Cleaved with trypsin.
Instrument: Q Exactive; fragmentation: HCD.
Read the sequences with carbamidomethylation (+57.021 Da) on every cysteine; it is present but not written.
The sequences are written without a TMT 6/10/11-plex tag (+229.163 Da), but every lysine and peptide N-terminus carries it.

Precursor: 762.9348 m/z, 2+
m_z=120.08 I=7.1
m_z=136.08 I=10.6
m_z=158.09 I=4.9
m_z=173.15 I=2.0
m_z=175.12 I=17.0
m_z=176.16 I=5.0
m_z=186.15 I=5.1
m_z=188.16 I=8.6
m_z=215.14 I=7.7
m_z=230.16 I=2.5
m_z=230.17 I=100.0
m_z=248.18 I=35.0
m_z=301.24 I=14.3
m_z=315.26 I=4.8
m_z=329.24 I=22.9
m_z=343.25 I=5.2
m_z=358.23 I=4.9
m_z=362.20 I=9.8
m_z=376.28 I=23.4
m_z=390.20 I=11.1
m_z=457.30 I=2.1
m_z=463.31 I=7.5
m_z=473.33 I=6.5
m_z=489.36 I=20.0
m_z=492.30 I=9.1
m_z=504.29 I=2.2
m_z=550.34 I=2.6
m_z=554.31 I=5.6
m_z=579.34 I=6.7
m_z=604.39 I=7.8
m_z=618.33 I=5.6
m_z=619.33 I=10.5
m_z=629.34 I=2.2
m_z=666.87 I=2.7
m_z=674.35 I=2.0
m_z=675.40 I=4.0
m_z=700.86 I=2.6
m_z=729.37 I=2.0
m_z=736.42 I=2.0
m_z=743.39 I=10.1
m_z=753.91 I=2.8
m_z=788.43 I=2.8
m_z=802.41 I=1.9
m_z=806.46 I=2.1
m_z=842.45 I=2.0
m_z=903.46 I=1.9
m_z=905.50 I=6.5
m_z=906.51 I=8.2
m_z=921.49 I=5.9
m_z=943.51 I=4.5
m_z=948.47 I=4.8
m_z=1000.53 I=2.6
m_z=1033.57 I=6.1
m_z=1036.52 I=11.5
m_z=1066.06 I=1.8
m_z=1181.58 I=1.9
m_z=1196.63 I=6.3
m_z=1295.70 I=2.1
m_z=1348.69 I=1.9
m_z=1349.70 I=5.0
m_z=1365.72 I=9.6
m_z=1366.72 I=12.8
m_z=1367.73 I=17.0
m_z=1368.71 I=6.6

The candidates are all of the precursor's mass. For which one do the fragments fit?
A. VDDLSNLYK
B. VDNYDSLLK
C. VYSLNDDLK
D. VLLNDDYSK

Answer: C, VYSLNDDLK. Matching b and y ions: 3 for A, 5 for B, 11 for C and 4 for D.

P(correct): 99%
Peaks accounted for: 376.28 y1 | 489.36 y2 | 604.39 y3 | 1033.57 y7 | 1196.63 y8 | 329.24 b1 | 492.30 b2 | 579.34 b3 | 806.46 b5 | 921.49 b6 | 1036.52 b7 | 301.24 a1 | 136.08 imm. Y | 230.17 intact tag